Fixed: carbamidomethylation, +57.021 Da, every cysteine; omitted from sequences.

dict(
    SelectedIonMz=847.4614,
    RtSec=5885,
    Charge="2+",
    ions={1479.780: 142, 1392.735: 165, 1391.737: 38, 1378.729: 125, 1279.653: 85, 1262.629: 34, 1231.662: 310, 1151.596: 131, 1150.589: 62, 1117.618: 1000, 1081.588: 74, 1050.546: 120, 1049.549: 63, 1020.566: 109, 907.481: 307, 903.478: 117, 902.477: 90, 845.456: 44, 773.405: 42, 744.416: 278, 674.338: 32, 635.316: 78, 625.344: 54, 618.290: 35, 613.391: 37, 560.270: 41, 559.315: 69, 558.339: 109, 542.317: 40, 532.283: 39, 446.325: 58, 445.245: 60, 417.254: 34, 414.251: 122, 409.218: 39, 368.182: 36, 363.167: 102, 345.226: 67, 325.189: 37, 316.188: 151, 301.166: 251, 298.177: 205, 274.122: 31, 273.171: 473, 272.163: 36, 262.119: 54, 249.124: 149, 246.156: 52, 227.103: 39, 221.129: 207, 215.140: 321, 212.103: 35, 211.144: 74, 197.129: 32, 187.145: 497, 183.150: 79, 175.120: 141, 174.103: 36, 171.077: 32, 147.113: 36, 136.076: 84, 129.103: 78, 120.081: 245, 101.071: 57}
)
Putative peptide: TITFNPLYWNVVAR (0.99)
Molecular formula: C81H120N20O20
Theoretical neutral mass: 1692.8988 Da
Backbone bonds with an ion: 11 of 13
Protein: Phosphatidylethanolamine N-methyltransferase (PEMT, Q9UBM1)
Protein's organism: Homo sapiens
Stretches of unproven order: T1-I2, N10-V11
Fragment matches: y1 = 175.120, y2 = 246.156, y3 = 345.226, y5 = 558.339, y6 = 744.416, y7 = 907.481, y8 = 1020.566, y9 = 1117.618, y9^2 = 559.315, y10 = 1231.662, y11 = 1378.729, y12 = 1479.780, b2 = 215.140, b3 = 316.188, b2-18 = 197.129, b3-18 = 298.177, b4-18 = 445.245, b5-17 = 560.270, a2 = 187.145, int(PL-28) = 183.150, int(PL) = 211.144, int(NP) = 212.103, int(TF-28) = 221.129, int(TF) = 249.124, int(FN) = 262.119, int(NPL) = 325.189, int(TFN) = 363.167, int(PLYWNV) = 773.405, imm F = 120.081, imm Y = 136.076

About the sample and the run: The sample derives from Homo sapiens. Sample conditions: material: liver tissue; method: LC-MS/MS, Q Exactive HF. Fragmented by HCD.